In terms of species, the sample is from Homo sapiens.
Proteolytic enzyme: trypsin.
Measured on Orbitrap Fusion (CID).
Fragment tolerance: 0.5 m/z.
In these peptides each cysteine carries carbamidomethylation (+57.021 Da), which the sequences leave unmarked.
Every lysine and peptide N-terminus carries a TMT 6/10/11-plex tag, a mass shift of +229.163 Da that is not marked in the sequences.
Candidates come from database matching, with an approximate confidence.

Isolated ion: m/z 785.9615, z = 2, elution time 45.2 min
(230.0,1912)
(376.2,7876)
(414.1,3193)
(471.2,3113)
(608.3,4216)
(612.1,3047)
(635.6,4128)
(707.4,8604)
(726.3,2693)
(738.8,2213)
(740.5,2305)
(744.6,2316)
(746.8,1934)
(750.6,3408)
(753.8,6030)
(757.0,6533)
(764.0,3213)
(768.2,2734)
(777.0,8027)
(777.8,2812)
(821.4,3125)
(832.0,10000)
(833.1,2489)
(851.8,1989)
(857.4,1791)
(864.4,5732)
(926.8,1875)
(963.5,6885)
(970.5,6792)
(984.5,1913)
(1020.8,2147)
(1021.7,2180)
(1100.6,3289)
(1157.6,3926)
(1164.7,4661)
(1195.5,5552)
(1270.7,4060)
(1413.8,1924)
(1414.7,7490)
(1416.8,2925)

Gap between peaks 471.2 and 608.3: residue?
The spacing of 137.1 matches histidine (H), whose residue mass is 137.1.

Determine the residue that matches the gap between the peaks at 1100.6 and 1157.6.
Peak-to-peak difference 57.0; matches glycine (G), residue mass 57.0.

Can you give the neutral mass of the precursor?
Result 1569.908 Da; calc: (m/z − 1.00728) × 2.

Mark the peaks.
376.2: y1, 750.6: y4, 864.4: y5, 963.5: y6, 1100.6: y7, 1157.6: y8, 1270.7: y9, 414.1: b2, 471.2: b3, 608.3: b4, 707.4: b5, 821.4: b6, 1195.5: b9, 777.0: p-18^2

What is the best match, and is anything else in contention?
ALGHVNCTIK - very high

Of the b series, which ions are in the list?
b2, b3, b4, b5, b6 and b9.

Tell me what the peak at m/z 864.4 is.
It is y5 at m/z 864.4: the last 5 residues (NCTIK), charge 1+.

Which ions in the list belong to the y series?
y1, y4, y5, y6, y7, y8 and y9.